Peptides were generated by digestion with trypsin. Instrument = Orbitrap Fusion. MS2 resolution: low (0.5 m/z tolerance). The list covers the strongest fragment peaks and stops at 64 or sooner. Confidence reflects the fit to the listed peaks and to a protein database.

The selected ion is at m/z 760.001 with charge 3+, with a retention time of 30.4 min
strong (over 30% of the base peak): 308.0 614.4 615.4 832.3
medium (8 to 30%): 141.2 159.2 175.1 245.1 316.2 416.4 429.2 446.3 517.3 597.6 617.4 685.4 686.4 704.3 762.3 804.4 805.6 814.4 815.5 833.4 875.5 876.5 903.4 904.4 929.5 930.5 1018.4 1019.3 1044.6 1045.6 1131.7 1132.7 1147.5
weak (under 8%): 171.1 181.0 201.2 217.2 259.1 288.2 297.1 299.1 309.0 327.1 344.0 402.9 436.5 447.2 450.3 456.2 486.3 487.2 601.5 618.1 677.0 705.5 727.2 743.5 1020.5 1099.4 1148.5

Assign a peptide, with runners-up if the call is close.
AREEMSGAADESDDEAPAGTIR [0.99]

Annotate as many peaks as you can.
y1 = 175.1, y2 = 288.2, y6^2 = 308.0, y4-17 = 429.2, y4 = 446.3, y4 M+1 = 447.2, b4 = 486.3, y5 = 517.3, y6 = 614.4, y6 M+1 = 615.4, b5 = 617.4, y7 = 685.4, b6 = 704.3, a8 = 804.4, y8 = 814.4, y8 M+1 = 815.5, b8 = 832.3, b8 M+1 = 833.4, b9 = 903.4, b9 M+1 = 904.4, y9 = 929.5, y9 M+1 = 930.5, b10 = 1018.4, b10 M+1 = 1019.3, y10 = 1044.6, y10 M+1 = 1045.6, y11 = 1131.7, y11 M+1 = 1132.7, b11 = 1147.5, b11 M+1 = 1148.5